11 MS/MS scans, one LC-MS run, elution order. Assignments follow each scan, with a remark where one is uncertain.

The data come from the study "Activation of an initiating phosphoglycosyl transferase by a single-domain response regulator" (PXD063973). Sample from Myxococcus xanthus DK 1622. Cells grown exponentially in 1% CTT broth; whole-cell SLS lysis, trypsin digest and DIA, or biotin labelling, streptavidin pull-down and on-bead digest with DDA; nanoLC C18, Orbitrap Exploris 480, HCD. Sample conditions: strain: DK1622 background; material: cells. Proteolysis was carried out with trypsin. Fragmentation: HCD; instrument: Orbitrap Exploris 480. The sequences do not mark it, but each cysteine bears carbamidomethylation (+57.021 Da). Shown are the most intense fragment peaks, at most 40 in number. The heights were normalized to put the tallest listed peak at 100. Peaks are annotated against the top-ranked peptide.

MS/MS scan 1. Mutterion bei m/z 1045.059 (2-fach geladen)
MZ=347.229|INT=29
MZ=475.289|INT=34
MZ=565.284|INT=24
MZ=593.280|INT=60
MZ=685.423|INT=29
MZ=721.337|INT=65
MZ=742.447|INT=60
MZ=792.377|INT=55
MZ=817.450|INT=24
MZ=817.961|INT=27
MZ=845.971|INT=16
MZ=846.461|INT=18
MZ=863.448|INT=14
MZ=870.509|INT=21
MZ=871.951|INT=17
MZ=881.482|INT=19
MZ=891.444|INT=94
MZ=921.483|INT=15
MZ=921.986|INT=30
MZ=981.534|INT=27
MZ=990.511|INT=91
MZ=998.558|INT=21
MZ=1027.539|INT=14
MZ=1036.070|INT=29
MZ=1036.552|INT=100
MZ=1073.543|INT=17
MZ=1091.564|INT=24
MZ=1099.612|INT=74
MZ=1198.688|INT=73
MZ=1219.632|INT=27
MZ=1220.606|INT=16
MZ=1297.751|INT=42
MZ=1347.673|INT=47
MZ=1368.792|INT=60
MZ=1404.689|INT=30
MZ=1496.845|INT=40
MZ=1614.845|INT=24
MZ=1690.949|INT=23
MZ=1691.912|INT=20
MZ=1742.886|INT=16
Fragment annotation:
| m/z | ion |
|---|---|
| 347.229 | y3 |
| 475.289 | y4 |
| 565.284 | a7 |
| 593.280 | b7 |
| 685.423 | y6 |
| 721.337 | b8 |
| 742.447 | y7 |
| 792.377 | b9 |
| 817.450 | y15²⁺ |
| 845.971 | y16²⁺ |
| 863.448 | b18-NH3²⁺ |
| 870.509 | y8 |
| 871.951 | b18²⁺ |
| 881.482 | y17²⁺ |
| 891.444 | b10 |
| 921.483 | b19²⁺ |
| 921.986 | b19²⁺ iso1 |
| 981.534 | y9-NH3 |
| 990.511 | b11 |
| 998.558 | y9 |
| 1036.070 | p-H2O²⁺ |
| 1036.552 | p-NH3²⁺ |
| 1073.543 | b12-H2O |
| 1091.564 | b12 |
| 1099.612 | y10 |
| 1198.688 | y11 |
| 1219.632 | b13 |
| 1297.751 | y12 |
| 1347.673 | b14 |
| 1368.792 | y13 |
| 1404.689 | b15 |
| 1496.845 | y14 |
| 1614.845 | b17 |
| 1690.949 | y16 |
| 1742.886 | b18 |
Ranking:
1. AGAQAGHQAVVTQQGPIQVTK (99%)
Matched intensity: 93%; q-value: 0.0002; Residues whose order the peaks leave open: A1-Q4, P16-I17, T20-K21

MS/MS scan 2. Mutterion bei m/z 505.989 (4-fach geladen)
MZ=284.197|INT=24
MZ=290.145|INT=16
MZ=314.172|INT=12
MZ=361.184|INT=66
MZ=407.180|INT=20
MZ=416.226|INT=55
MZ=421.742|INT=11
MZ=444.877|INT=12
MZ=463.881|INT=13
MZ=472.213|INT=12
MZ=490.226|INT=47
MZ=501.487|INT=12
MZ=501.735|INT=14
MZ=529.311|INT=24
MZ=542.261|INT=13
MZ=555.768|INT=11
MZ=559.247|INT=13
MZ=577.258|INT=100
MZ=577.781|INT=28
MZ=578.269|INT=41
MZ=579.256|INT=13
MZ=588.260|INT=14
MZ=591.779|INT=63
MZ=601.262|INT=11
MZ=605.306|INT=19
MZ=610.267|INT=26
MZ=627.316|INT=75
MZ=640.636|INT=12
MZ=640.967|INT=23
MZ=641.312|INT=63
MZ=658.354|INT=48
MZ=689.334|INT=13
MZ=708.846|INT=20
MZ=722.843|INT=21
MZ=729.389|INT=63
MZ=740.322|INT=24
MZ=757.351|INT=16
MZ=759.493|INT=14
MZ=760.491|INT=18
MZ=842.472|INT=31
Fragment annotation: none
Ranking: unassigned

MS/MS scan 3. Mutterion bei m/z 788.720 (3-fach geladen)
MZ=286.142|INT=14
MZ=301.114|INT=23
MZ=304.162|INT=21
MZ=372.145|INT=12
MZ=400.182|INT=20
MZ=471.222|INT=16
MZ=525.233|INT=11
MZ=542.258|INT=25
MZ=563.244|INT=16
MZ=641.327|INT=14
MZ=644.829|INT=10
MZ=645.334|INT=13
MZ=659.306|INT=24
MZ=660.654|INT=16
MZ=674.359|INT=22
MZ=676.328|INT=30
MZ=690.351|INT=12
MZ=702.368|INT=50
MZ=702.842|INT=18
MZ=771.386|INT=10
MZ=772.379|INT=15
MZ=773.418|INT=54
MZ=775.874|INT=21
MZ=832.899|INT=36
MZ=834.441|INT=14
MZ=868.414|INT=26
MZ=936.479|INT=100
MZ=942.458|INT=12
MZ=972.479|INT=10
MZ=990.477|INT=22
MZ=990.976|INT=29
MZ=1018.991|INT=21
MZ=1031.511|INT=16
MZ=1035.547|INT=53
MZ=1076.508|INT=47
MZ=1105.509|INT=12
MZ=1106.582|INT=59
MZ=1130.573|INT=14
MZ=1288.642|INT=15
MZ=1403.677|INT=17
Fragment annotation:
| m/z | ion |
|---|---|
| 286.142 | internal-IDG |
| 644.829 | y12²⁺ |
| 645.334 | y12²⁺ iso1 |
| 674.359 | y6 |
| 773.418 | y7 |
| 775.874 | y14²⁺ |
| 832.899 | y15²⁺ |
| 868.414 | y16²⁺ |
| 990.477 | y18²⁺ |
| 990.976 | y18²⁺ iso1 |
| 1018.991 | y19²⁺ |
| 1031.511 | y9 |
| 1076.508 | b10 |
| 1130.573 | y10 |
| 1288.642 | y12 |
| 1403.677 | y13 |
Ranking:
1. VIDGPFANFN[+0.9840]GTVEEVNAEKGR (98%)
Matched intensity: 39%; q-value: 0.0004; Residues whose order the peaks leave open: V1-D3, P5-F6, G11-T12, N17-R22

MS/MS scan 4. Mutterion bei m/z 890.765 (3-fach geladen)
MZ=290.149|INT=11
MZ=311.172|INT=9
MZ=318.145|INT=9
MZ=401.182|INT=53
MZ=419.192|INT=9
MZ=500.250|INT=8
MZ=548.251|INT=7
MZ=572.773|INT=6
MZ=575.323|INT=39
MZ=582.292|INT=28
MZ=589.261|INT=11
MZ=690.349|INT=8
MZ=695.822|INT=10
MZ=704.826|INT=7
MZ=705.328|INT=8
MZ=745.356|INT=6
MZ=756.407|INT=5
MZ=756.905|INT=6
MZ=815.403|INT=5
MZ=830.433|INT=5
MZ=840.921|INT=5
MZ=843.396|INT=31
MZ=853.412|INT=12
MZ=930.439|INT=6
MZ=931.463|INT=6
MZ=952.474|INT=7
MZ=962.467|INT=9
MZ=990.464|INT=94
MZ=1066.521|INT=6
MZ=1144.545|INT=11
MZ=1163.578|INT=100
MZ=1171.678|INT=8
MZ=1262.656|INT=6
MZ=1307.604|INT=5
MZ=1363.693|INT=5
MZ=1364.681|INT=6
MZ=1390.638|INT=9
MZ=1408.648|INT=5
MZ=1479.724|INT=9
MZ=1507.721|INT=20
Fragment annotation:
| m/z | ion |
|---|---|
| 311.172 | internal-VPN |
| 318.145 | internal-PGY |
| 419.192 | internal-PGYT |
| 572.773 | b11²⁺ |
| 575.323 | y5 |
| 582.292 | y10²⁺ |
| 589.261 | internal-PNVYD |
| 690.349 | y6 |
| 695.822 | b13-H2O²⁺ |
| 704.826 | b13²⁺ |
| 705.328 | b13²⁺ iso1 |
| 745.356 | b14-H2O²⁺ |
| 815.403 | a8 |
| 840.921 | y15²⁺ |
| 843.396 | b8 |
| 853.412 | y7 |
| 952.474 | y8 |
| 962.467 | a9 |
| 990.464 | b9 |
| 1066.521 | y9 |
| 1144.545 | b11 |
| 1163.578 | y10 |
| 1262.656 | y11 |
| 1307.604 | b12 |
| 1363.693 | y12 |
| 1390.638 | b13-H2O |
| 1408.648 | b13 |
| 1479.724 | a14 |
| 1507.721 | b14 |
Ranking:
1. NVRDDSGVFPGYTVPNVYDPMISK (90%)
Matched intensity: 80%; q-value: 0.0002; Residues whose order the peaks leave open: N1-V8, P10-G11, P20-K24

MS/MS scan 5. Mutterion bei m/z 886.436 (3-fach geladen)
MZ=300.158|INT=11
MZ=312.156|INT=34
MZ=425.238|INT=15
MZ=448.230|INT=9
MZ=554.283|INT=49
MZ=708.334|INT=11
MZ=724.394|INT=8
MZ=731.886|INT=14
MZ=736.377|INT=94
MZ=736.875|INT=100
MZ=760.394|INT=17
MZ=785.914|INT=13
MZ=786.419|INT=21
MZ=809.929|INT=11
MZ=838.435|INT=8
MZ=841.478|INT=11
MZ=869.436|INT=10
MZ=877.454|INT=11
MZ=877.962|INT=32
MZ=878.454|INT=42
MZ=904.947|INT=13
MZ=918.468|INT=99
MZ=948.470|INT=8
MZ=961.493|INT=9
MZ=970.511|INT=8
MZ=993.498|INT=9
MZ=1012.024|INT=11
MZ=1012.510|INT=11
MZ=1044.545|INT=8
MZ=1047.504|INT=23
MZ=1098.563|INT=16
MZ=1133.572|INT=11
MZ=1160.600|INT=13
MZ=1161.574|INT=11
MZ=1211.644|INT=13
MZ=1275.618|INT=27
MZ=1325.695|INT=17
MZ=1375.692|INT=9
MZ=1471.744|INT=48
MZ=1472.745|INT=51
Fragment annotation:
| m/z | ion |
|---|---|
| 869.436 | y15²⁺ |
| 904.947 | y16²⁺ |
| 961.493 | y17²⁺ |
| 1012.024 | y18²⁺ |
| 1161.574 | b11 |
Ranking:
1. SSFANQTIAQIELYSHSANYEVGK (60%)

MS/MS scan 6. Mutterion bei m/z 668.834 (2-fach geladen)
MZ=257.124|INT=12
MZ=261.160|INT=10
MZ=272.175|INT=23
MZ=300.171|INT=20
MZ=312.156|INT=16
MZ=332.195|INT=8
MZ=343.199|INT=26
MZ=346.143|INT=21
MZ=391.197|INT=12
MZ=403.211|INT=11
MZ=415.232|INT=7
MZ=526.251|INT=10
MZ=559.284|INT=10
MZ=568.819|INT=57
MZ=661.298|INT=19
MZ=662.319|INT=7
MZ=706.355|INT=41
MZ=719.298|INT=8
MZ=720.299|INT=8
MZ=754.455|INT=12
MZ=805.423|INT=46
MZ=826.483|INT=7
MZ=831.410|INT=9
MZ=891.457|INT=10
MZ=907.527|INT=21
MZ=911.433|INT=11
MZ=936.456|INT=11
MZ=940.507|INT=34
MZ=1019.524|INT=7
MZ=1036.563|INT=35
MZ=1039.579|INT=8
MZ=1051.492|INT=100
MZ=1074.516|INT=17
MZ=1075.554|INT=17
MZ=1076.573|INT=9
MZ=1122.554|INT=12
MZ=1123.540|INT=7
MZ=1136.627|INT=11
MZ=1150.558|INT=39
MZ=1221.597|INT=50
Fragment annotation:
| m/z | ion |
|---|---|
| 346.143 | internal-VMD |
| 391.197 | b3 |
| 403.211 | b7²⁺ |
| 415.232 | internal-PAFV |
| 526.251 | b9²⁺ |
| 559.284 | b5 |
| 661.298 | internal-PAFVMD |
| 706.355 | b6 |
| 805.423 | b7 |
| 831.410 | y8-H2O |
| 936.456 | b8 |
| 1051.492 | b9 |
| 1150.558 | b10 |
| 1221.597 | b11 |
Ranking:
1. KFDPAFVMDVAP (99%)
Matched intensity: 48%; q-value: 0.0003; Residues whose order the peaks leave open: K1-D3, P4-A5

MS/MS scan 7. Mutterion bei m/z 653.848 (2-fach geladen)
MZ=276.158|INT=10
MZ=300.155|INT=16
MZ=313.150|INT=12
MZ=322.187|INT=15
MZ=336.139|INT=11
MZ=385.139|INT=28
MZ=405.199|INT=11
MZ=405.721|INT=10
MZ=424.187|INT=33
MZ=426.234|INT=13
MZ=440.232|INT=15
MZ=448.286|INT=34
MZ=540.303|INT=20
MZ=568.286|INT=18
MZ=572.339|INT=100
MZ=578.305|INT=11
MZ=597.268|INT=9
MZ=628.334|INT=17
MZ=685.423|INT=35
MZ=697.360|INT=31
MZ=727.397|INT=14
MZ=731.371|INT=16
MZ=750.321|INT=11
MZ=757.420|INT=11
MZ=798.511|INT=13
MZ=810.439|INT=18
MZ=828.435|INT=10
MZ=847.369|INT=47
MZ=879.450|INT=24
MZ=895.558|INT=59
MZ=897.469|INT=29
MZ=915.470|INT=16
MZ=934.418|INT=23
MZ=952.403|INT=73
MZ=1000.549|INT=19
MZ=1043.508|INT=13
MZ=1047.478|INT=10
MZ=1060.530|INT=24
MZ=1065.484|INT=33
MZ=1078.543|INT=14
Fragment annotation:
| m/z | ion |
|---|---|
| 628.334 | b6 |
| 727.397 | b7 |
| 810.439 | b8-H2O |
| 828.435 | b8 |
| 897.469 | b9-H2O |
| 915.470 | b9 |
| 1060.530 | b10-H2O |
| 1078.543 | b10 |
Ranking:
1. LTNGIEVTSYIP (85%)
Matched intensity: 15%; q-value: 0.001; Residues whose order the peaks leave open: L1-E6, I11-P12

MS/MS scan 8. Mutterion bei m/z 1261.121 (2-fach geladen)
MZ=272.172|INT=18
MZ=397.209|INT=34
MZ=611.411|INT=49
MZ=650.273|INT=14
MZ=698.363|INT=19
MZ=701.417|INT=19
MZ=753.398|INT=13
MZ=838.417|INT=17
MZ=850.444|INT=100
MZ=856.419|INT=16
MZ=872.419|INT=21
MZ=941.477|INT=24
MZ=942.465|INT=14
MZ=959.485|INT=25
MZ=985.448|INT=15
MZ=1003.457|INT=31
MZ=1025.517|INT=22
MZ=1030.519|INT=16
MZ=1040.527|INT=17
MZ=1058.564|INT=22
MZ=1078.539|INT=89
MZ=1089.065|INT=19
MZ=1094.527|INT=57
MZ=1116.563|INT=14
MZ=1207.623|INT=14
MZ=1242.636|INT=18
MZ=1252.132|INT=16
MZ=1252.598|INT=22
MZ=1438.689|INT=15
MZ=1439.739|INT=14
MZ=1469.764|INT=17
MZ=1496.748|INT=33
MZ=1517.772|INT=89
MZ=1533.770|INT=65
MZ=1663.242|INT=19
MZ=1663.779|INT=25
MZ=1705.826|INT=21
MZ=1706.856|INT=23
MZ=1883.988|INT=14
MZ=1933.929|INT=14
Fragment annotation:
| m/z | ion |
|---|---|
| 272.172 | y2 |
| 397.209 | internal-PALD |
| 753.398 | y7 |
| 850.444 | y8 |
| 872.419 | b9 |
| 985.448 | b10-H2O |
| 1003.457 | b10 |
| 1078.539 | y10 |
| 1517.772 | y15 |
| 1705.826 | y17 |
| 1933.929 | y19 |
Ranking:
1. SAM[+15.9949]PALDLGMPSAAIPMPPPSAEPR isolated at M+1 (80%)

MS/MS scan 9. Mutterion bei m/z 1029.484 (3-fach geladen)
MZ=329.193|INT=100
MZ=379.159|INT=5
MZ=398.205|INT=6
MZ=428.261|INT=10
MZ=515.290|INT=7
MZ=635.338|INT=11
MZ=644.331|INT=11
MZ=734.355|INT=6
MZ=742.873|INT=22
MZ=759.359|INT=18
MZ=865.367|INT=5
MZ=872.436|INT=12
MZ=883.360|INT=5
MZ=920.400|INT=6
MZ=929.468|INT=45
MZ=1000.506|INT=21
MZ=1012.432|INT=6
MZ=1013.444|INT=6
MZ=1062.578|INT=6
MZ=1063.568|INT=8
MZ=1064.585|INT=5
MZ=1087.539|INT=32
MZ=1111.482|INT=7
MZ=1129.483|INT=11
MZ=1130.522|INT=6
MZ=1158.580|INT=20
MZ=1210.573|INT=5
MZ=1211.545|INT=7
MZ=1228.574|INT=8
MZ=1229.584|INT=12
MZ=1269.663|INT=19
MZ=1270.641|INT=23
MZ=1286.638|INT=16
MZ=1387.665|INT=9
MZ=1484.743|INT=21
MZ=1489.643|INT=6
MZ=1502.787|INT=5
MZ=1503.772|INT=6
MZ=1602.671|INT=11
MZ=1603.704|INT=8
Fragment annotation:
| m/z | ion |
|---|---|
| 329.193 | y3 |
| 379.159 | b3 |
| 398.205 | internal-PTGAA |
| 428.261 | y4 |
| 515.290 | y5 |
| 644.331 | y6 |
| 734.355 | y16-NH3²⁺ |
| 742.873 | y16²⁺ |
| 759.359 | y7 |
| 872.436 | y8 |
| 883.360 | b8 |
| 929.468 | y9 |
| 1000.506 | y10 |
| 1012.432 | b9-H2O |
| 1013.444 | b9-H2O iso1 |
| 1087.539 | y11 |
| 1111.482 | b10-H2O |
| 1129.483 | b10 |
| 1158.580 | y12 |
| 1210.573 | b11-H2O |
| 1211.545 | b11-NH3 |
| 1228.574 | b11 |
| 1286.638 | y14 |
| 1387.665 | y15 |
| 1484.743 | y16 |
| 1602.671 | b14 |
Ranking:
1. NTYN[+0.9840]GFGQFVVEMNPTGAASAGLDESVPGR (80%)

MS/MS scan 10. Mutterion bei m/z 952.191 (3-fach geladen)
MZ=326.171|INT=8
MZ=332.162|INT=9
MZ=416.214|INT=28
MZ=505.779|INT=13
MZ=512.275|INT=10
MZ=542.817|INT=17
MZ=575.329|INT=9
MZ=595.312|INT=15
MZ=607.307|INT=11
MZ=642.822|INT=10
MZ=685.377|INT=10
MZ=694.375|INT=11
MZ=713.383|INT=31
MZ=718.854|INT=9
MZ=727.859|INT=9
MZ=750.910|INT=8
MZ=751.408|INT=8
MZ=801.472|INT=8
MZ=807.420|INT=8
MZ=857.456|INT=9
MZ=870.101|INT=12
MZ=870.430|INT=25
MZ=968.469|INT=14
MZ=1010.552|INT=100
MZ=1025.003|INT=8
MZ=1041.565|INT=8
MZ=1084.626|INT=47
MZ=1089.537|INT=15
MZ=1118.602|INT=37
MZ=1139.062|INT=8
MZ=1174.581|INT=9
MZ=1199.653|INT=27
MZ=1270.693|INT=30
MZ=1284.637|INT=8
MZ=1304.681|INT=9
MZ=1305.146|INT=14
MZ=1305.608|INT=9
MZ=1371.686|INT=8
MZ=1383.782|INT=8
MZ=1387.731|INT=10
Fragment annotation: none
Ranking: unknown

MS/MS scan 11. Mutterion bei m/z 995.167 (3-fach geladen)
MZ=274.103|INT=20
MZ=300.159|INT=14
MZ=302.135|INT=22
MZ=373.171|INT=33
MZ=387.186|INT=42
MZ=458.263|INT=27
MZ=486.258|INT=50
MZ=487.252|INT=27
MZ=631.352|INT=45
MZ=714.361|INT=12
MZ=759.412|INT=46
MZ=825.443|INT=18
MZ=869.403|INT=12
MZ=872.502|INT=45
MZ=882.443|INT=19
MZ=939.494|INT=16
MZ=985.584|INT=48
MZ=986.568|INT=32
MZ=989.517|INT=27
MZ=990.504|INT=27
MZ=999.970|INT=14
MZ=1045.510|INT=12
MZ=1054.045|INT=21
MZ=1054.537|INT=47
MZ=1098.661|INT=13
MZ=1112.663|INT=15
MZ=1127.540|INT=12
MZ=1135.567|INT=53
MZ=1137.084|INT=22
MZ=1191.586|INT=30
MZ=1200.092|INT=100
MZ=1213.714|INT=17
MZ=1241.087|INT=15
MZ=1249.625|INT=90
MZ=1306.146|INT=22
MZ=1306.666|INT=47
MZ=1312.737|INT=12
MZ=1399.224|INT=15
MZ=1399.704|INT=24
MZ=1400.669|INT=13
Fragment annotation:
| m/z | ion |
|---|---|
| 274.103 | internal-SDA |
| 302.135 | b3 |
| 373.171 | b4 |
| 387.186 | internal-SDAL |
| 458.263 | a5 |
| 486.258 | b5 |
| 631.352 | y6 |
| 714.361 | b7 |
| 759.412 | y7 |
| 872.502 | y8 |
| 882.443 | y16²⁺ |
| 985.584 | y9 |
| 989.517 | y18²⁺ |
| 1045.510 | y19-NH3²⁺ |
| 1054.045 | y19²⁺ |
| 1054.537 | y19²⁺ iso1 |
| 1098.661 | y10 |
| 1135.567 | y20²⁺ |
| 1191.586 | y21-NH3²⁺ |
| 1200.092 | y21²⁺ |
| 1241.087 | y22-NH3²⁺ |
| 1249.625 | y22²⁺ |
| 1306.146 | y23²⁺ |
| 1399.224 | y25²⁺ |
Ranking:
1. VSDALVEYETLDAEDVNILLQGGQLTR + a sodium ion in place of a proton (+21.982 Da) (site open) (90%)